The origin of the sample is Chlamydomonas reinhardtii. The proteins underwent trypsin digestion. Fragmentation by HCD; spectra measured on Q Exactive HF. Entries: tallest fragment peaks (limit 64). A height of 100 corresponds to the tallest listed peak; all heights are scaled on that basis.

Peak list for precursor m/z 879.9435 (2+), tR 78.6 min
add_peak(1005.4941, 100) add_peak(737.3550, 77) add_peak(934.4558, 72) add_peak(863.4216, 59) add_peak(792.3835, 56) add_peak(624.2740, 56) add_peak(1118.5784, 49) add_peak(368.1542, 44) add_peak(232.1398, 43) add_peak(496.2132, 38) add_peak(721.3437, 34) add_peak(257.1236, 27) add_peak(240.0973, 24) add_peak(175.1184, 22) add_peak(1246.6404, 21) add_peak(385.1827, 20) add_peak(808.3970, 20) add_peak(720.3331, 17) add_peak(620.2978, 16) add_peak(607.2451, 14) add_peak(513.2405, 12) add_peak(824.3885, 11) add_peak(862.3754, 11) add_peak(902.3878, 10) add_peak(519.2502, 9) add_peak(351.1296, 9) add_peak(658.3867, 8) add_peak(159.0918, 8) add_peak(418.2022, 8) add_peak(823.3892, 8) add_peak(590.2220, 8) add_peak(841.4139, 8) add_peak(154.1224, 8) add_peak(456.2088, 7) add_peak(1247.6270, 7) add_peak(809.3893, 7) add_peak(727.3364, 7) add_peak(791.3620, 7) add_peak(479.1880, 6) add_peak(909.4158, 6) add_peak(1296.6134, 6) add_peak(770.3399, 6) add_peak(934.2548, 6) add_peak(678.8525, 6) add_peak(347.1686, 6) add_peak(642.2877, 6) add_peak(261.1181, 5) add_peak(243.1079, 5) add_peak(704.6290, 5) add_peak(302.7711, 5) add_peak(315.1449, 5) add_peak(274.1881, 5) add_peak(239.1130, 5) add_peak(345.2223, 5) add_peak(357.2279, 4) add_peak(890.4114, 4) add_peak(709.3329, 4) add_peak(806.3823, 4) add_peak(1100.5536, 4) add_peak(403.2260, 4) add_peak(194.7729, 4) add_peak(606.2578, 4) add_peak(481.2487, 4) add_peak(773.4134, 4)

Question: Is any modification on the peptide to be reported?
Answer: No, none to report.

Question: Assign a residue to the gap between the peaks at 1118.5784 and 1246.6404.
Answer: The gap equals 128.0620 and corresponds to glutamine (Q), which has a residue mass of 128.0586.

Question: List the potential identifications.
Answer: QQQQQLAAAATTTADGR, very strong

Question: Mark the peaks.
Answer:
1005.4941 → y11
737.3550 → b6-NH3
934.4558 → y10
863.4216 → y9
792.3835 → y8
624.2740 → b5-NH3
1118.5784 → y12
368.1542 → b3-NH3
232.1398 → y2
496.2132 → b4-NH3
721.3437 → y7
257.1236 → b2
240.0973 → b2-NH3
175.1184 → y1
1246.6404 → y13
385.1827 → b3
808.3970 → b7-NH3
620.2978 → y6
513.2405 → b4
519.2502 → y5
418.2022 → y4
347.1686 → y3
239.1130 → b2-H2O

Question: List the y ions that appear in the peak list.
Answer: y1, y2, y3, y4, y5, y6, y7, y8, y9, y10, y11, y12 and y13.